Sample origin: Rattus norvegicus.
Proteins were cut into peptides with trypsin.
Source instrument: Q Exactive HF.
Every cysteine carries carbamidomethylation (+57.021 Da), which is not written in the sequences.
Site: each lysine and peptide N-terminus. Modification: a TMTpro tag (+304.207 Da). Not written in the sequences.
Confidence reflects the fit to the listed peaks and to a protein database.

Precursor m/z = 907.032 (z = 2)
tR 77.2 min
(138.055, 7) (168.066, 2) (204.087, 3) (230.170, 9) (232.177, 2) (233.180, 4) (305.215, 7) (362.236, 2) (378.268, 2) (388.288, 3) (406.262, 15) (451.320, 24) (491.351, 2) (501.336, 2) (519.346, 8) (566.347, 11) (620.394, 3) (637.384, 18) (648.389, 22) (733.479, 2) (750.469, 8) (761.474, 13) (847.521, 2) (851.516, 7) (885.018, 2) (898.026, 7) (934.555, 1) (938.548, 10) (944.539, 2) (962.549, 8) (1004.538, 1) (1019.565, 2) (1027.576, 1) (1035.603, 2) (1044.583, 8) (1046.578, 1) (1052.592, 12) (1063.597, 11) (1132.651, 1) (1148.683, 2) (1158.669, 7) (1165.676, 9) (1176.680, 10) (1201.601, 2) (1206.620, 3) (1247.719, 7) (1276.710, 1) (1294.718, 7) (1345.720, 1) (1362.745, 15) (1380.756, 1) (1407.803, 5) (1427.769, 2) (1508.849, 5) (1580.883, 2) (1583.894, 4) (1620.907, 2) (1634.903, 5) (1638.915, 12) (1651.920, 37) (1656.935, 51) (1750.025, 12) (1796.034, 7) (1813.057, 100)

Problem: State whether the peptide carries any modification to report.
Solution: No reportable modification.

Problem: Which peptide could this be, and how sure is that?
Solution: TIELNSTIADK
Chance of being right: 0.99

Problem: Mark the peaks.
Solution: cleaved tag = 305.215, a1 = 378.268, b1 = 406.262, y1 = 451.320, a2 = 491.351, b2-H2O = 501.336, b2 = 519.346, y2 = 566.347, a3 = 620.394, y3 = 637.384, b3 = 648.389, a4 = 733.479, y4 = 750.469, b4 = 761.474, y5 = 851.516, prec-H2O++ = 898.026, a6 = 934.555, y6 = 938.548, b6-H2O = 944.539, b6 = 962.549, a7 = 1035.603, b7-NH3 = 1046.578, y7 = 1052.592, b7 = 1063.597, a8 = 1148.683, b8-H2O = 1158.669, y8 = 1165.676, b8 = 1176.680, b9 = 1247.719, y9-H2O = 1276.710, y9 = 1294.718, b10-NH3 = 1345.720, b10 = 1362.745, y10 = 1407.803, prec = 1813.057

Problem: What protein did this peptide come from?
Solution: Protein piccolo (Pclo, Q9JKS6), residues 1616 to 1626.

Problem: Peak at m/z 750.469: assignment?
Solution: The signal at m/z 750.469 corresponds to y4, namely the last 4 residues (IADK), charge 1+.

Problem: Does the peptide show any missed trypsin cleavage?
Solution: There are none.

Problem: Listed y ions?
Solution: y1, y2, y3, y4, y5, y6, y7, y8, y9 and y10.